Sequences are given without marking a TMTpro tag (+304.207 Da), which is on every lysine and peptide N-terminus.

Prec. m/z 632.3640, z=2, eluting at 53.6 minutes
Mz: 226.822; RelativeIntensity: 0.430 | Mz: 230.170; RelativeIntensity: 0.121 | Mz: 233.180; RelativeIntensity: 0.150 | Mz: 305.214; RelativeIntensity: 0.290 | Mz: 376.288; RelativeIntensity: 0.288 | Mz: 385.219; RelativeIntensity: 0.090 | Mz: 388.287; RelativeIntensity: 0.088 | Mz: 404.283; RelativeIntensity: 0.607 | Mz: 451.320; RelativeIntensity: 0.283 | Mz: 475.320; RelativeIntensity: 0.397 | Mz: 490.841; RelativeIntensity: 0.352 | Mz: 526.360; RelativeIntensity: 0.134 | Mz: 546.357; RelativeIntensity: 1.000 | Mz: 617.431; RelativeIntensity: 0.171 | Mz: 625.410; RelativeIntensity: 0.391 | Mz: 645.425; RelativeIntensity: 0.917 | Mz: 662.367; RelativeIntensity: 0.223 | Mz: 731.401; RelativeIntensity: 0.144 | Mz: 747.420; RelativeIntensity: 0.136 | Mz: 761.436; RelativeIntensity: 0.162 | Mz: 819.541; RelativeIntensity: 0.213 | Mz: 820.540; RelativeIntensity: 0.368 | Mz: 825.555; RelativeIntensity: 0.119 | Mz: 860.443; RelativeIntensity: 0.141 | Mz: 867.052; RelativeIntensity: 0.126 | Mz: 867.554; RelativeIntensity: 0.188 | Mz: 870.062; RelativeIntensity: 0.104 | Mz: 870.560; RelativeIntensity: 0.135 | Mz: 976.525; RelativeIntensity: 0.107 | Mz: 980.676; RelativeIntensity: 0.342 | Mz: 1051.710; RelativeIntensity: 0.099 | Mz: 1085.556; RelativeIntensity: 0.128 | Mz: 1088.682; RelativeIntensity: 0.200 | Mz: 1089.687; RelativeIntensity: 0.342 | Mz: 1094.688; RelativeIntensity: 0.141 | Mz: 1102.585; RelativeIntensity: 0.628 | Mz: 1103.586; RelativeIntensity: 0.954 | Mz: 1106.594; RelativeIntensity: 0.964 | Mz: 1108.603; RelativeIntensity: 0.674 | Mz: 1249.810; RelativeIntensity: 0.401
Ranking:
  VEQ(deam)VTNLR - fairly high, 85%
  something else - very low, 15%
Chemical formula: C48[13C]7H95N13[15N]2O18
Theoretical neutral mass: 1262.7155 Da
Precursor error: -1.6 ppm
Cleavages seen: 5 of 7
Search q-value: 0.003
Protein: Large ribosomal subunit protein uL10 (rplJ, Q6MJ05)
Protein's organism: Bdellovibrio bacteriovorus
Precursor neutral mass: 1262.713 Da
What each peak is: 305.214: cleaved tag, 376.288: a(1), 385.219: y(3)-NH3, 404.283: b(1), 662.367: b(3), 731.401: y(6), 761.436: b(4), 860.443: y(7), 976.525: b(6)

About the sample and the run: Enzyme: trypsin. Which instrument? Orbitrap Fusion Lumos.